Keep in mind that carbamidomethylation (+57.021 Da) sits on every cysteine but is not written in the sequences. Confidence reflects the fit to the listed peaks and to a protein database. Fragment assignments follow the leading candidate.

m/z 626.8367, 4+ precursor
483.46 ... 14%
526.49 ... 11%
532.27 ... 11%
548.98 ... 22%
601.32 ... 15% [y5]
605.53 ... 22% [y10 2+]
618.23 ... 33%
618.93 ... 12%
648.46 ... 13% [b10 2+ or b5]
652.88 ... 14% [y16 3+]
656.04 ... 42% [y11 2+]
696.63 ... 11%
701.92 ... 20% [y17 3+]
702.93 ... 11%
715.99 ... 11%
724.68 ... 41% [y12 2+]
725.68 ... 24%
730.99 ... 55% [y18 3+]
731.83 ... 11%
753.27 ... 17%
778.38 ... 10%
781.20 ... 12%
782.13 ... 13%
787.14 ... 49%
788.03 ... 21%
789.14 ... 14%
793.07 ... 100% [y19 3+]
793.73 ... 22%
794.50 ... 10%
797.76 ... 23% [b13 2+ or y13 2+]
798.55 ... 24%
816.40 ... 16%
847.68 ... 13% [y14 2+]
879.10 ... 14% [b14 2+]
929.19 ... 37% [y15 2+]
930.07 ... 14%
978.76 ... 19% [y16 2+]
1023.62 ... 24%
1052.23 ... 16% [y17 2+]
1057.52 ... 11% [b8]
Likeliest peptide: KWSFVYVFHTLGQYFQKLGR
Estimated probability: 99%
Also possible: none close
Modifications: none
Elemental formula: C123H174N30O27
Intensity explained: 52%
Protein: Transmembrane glycoprotein NMB (Gpnmb, Q99P91)
Residues: 170-189
Order not fixed by the main ion series: V7-F8, L11-Y14, Q16-R20

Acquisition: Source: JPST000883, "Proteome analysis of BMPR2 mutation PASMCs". The sample was sourced from Mus musculus. Sample details: material: pulmonary artery smooth muscle cells; genotype: BMPR2 mutant, PERK conditional knockout; treatment: hypoxia. Proteins were proteolysed with trypsin. These spectra were measured on Orbitrap Fusion ETD. The fragment scans are low resolution (about ±0.5 m/z).